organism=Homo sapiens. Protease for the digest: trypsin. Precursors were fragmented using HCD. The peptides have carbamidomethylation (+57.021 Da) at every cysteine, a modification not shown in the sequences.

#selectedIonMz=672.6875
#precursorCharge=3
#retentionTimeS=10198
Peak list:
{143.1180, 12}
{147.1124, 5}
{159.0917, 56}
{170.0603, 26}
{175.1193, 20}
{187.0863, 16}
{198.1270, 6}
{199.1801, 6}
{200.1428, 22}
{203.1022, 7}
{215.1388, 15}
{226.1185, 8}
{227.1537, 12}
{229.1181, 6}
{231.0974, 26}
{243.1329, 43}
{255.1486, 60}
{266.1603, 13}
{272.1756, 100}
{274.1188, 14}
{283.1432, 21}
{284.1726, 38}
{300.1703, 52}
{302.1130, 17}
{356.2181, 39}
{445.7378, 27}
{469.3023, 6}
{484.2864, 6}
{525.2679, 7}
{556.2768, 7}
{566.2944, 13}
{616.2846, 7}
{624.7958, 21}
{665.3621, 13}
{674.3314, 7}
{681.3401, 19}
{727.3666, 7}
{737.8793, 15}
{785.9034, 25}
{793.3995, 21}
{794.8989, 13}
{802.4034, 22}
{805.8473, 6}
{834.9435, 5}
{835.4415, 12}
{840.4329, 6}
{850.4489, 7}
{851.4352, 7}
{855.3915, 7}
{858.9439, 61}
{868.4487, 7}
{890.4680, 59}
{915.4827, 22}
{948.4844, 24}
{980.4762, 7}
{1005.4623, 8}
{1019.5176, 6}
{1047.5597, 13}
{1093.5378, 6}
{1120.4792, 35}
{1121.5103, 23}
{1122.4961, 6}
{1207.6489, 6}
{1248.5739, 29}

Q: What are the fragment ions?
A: 147.11 y1 +K | 284.17 y2 +H | 484.29 y4 +TV | 727.37 y6 +NE | 1005.46 y8 +DY | 1120.48 y9 +D | 1248.57 y10 +K | 624.80 y10^2 | 681.34 y11^2 +I | 737.88 y12^2 +L | 802.40 y13^2 +E | 858.94 y14^2 +I | 915.48 y15^2 +L | 300.17 b2 +WL | 266.16 y2-H2O | 616.28 y10-NH3^2 | 793.40 y13-H2O^2 | 272.18 a2 | 203.10 int ET-CO | 215.14 int IE-CO | 231.10 int ET | 243.13 int IE | 356.22 int LIE | 469.30 int LIEL | 159.09 imm W

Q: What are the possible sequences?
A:
1. WLIELIKDDYNETVHK (99%)

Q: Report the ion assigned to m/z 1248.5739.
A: The annotation at m/z 1248.5739 is y10, which stands for the last 10 residues (KDDYNETVHK), charge 1+.